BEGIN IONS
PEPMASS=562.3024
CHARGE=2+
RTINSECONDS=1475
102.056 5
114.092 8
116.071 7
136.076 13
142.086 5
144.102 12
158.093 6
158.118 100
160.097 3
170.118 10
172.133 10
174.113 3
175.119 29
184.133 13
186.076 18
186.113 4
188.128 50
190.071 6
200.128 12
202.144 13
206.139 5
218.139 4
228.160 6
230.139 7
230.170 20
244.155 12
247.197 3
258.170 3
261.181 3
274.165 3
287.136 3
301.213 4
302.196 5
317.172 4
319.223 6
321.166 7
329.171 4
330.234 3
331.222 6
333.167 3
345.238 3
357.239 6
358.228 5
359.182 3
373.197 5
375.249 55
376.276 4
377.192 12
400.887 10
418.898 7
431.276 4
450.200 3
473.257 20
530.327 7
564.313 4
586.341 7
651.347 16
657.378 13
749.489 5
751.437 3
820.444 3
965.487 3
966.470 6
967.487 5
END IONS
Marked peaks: 102.056 immonium E | 136.076 immonium Y | 158.093 y1-NH3 | 175.119 y1 | 230.170 whole tag | 287.136 y2-NH3 | 317.172 y5-H2O 2+ | 330.234 a1 | 358.228 b1 | 450.200 y3-NH3 | 473.257 b2 | 586.341 b3 | 651.347 y5 | 657.378 b4 | 820.444 b5
Rank 1: [+229.1629]-QDLAYER
Reliability: 99%
Runners-up: none
Modified residues: a TMT 6/10/11-plex tag on the N-terminus | Theoretical neutral mass: 1122.5872 Da | Explained intensity: 23% | Cleavages seen: 6 of 6 | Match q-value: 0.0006 | Protein: Eukaryotic translation initiation factor 3 subunit L (Eif3l, Q8QZY1) | Order not shown by the fragments: none

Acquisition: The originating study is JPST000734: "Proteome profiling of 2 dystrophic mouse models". The sample was sourced from Mus musculus. Recorded for this sample: strain: C57BL/6 background; material: tibialis anterior muscle; health: mixed: healthy and Duchenne muscular dystrophy models; multiplexed genotypes: wild type, mdx, mdx52 (3 mice each); fraction: IEF fraction 37. Proteolysis: trypsin. Note that the data were acquired on Q Exactive with HCD fragmentation.